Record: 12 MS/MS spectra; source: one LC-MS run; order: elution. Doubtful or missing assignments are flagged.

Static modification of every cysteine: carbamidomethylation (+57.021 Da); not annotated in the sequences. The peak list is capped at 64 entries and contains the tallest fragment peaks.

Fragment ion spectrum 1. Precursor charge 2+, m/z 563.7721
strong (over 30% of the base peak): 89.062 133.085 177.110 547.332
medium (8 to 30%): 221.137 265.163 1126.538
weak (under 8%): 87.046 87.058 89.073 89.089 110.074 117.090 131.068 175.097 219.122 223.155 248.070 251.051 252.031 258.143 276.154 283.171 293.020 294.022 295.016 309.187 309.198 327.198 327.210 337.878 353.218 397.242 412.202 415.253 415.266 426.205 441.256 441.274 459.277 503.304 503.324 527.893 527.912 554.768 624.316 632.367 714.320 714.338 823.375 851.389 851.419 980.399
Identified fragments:
y2: 276.15
y6: 624.32
b2: 248.07
b7: 714.34
b8: 851.39
b8^2: 426.21
y2-18: 258.14
p-18^2: 554.77
p: 1126.54
H immonium: 110.07
Peptide matches: {"SCVRPGGHEK": "90%"}
Theoretical neutral mass: 1125.5349 Da
Matched intensity: 9%

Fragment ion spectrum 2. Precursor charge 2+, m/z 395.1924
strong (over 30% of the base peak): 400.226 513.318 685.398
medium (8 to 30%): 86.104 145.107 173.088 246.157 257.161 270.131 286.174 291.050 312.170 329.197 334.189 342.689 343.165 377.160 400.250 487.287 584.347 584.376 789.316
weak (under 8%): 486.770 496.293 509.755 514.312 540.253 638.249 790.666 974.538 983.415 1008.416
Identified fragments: no ion series assigned
Peptide matches: unassigned

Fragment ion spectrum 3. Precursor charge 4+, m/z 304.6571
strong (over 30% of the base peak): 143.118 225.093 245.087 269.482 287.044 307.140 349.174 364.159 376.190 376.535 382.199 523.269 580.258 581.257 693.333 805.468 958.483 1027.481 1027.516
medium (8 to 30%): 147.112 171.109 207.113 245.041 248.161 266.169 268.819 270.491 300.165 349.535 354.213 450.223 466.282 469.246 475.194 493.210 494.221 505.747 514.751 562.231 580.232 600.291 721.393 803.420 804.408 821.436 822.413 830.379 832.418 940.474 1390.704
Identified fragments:
y1: 147.11
y2: 307.14
y3: 364.16
y4: 493.21
y5: 580.23
y6: 693.33
y8: 958.48
y9^2: 523.27
y9^3: 349.17
y10^3: 382.20
b2: 171.11
y4-18: 475.19
y5-18: 562.23
y7-18: 803.42
y7-17: 804.41
y8-18: 940.47
y9-18: 1027.52
y9-17^2: 514.75
a2: 143.12
Peptide matches: {"AVSHKISEGCK": "99%"}
Theoretical neutral mass: 1214.6078 Da
Matched intensity: 49%

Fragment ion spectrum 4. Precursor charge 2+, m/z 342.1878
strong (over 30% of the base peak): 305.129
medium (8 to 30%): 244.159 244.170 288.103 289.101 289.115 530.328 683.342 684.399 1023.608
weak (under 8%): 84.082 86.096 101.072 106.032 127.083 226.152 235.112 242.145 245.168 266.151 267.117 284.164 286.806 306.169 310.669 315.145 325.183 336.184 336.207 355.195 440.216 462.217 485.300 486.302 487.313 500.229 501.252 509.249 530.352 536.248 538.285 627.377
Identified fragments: no ion series assigned
Peptide matches: not identified

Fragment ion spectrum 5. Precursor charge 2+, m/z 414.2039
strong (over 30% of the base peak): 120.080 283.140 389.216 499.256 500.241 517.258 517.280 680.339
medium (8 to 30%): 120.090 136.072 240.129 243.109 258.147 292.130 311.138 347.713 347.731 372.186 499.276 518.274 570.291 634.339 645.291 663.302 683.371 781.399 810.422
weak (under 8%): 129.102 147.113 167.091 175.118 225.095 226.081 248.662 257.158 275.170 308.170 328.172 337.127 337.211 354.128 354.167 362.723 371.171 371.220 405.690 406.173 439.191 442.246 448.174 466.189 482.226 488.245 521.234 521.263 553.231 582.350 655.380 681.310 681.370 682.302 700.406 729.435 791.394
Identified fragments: no ion series assigned
Peptide matches: no peptide assigned

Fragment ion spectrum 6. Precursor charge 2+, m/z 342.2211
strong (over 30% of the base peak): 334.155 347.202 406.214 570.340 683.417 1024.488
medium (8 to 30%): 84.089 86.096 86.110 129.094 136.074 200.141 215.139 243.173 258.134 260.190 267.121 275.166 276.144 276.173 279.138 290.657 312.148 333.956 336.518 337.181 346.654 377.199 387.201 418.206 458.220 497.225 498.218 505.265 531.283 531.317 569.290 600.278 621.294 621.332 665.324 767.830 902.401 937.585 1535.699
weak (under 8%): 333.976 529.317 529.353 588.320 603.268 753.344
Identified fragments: no ion series assigned
Peptide matches: no reliable match

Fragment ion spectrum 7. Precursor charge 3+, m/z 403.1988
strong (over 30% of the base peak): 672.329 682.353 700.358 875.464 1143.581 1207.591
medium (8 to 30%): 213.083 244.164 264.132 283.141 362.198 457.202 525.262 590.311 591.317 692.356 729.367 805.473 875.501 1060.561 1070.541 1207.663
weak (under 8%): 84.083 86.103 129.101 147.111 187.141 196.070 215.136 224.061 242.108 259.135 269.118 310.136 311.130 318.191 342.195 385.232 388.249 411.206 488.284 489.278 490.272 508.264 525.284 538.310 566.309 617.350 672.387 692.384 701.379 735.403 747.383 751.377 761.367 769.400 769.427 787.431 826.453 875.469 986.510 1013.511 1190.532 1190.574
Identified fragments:
y1: 147.11
y7: 875.47
y9: 1060.56
y1-18: 129.10
y4-18: 490.27
y8-17: 986.51
p: 1207.59
Peptide matches: {"M(ox)GQPNRPTYK": "90%"}
Theoretical neutral mass: 1206.5815 Da
Matched intensity: 14%

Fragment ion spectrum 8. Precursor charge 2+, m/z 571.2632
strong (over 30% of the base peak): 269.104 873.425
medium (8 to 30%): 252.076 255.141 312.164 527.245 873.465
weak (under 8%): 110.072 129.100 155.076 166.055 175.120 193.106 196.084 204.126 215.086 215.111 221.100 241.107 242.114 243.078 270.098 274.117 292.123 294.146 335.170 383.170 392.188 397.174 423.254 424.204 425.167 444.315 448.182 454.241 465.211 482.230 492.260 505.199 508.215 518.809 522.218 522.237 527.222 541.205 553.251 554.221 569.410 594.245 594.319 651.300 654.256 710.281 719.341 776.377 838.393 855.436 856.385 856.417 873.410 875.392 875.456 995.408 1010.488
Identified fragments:
y3: 335.17
y4: 392.19
y7: 719.34
y8: 776.38
y9: 873.43
y10: 1010.49
b2: 269.10
b10: 995.41
y1-18: 129.10
y9-17: 856.39
a2: 241.11
internal PGNNV: 482.23
H immonium: 110.07
Peptide matches: {"MHPGNNVGMGK": "99%"}
Theoretical neutral mass: 1140.5168 Da
Matched intensity: 51%

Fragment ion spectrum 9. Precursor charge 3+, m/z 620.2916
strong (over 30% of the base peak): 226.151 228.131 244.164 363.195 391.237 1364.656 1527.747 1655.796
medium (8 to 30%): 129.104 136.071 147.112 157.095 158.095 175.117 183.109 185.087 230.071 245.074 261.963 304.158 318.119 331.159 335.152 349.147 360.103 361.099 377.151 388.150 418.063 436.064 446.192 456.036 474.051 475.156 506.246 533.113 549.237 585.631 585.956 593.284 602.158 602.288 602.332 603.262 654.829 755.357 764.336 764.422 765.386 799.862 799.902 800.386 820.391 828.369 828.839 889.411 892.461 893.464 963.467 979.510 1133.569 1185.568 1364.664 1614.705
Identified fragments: no ion series assigned
Peptide matches: no confident match

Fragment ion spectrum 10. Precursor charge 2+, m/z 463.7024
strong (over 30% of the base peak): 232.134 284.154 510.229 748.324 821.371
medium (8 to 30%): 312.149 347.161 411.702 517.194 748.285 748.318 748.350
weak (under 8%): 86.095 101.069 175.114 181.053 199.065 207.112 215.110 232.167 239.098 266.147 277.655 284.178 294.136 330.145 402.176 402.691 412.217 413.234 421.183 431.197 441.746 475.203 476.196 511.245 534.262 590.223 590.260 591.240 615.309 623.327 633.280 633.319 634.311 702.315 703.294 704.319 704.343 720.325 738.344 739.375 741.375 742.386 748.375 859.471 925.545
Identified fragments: no ion series assigned
Peptide matches: no reliable match

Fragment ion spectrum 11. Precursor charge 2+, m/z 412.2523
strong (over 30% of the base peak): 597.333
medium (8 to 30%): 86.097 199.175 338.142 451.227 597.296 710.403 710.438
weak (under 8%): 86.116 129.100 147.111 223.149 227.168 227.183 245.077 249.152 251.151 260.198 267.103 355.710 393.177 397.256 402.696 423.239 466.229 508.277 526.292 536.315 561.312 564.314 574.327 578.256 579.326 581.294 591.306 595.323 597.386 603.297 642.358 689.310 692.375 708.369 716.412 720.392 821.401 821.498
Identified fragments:
y1: 147.11
y2: 260.20
y3: 397.26
y4: 526.29
y5: 597.33
y6^2: 355.71
b5: 564.31
y5-18: 579.33
a5: 536.32
internal HI: 251.15
internal AEH: 338.14
internal IAEH: 451.23
L/I immonium: 86.10
Peptide matches: {"LIAEHIK": "95%"}
Theoretical neutral mass: 822.4963 Da
Matched intensity: 55%

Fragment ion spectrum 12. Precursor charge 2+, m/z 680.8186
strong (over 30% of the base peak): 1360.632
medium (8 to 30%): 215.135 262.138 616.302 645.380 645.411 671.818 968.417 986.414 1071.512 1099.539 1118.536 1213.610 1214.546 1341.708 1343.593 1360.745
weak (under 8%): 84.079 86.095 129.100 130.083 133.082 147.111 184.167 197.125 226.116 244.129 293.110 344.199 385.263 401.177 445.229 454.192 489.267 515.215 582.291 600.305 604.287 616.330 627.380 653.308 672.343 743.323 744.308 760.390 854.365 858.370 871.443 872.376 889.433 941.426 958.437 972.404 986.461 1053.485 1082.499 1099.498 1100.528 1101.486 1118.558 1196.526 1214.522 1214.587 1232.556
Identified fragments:
y1: 147.11
y2: 262.14
y4: 489.27
y5: 604.29
y6: 760.39
y7: 889.43
y7^2: 445.23
y10^2: 616.30
b7: 872.38
b8: 986.41
b9: 1099.50
b10: 1214.52
y2-18: 244.13
y7-18: 871.44
y8-18: 986.46
y9-17: 1101.49
y10-17: 1214.55
b4-18: 454.19
b7-18: 854.37
b8-18: 968.42
b10-18: 1196.53
a2: 215.14
p-18^2: 671.82
p: 1360.63
internal DER: 401.18
internal NDER: 515.22
L/I immonium: 86.10
Peptide matches: {"ELNDERDNIDK": "99%"}
Theoretical neutral mass: 1359.6266 Da
Matched intensity: 57%

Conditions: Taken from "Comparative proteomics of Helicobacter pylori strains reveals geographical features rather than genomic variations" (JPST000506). The sample: organism: Helicobacter pylori. The peptides result from digestion with trypsin.